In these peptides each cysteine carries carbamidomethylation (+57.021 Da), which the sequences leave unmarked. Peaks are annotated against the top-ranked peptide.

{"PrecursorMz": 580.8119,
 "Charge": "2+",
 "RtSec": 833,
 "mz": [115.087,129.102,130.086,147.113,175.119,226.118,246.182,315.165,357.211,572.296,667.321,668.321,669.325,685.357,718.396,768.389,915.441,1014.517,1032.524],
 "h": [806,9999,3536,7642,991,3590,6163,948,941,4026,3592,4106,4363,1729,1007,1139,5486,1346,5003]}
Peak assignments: y1 (147.113) | y2 (246.182) | y6 (718.396) | y9 (1032.524) | b3 (315.165) | b6 (685.357) | b8 (915.441) | b9 (1014.517) | y1-H2O (129.102) | y1-NH3 (130.086) | y3-H2O (357.211) | b6-NH3 (668.321) | b7-H2O (768.389) | parent-NH3^2 (572.296)
Possible peptides:
- KGEQELTEVK [99%]
Elemental formula: C49H85N13O19 | Calculated mass: 1159.6085 Da | Error: +0.7 ppm | Matched intensity: 80% | Bonds covered: 6 of 9 | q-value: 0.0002 | Observed mass: 1159.609 Da

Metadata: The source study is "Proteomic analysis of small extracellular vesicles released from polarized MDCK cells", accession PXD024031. The origin of the sample is Canis lupus familiaris. Protease used: trypsin. What were the spectra measured on? Q Exactive.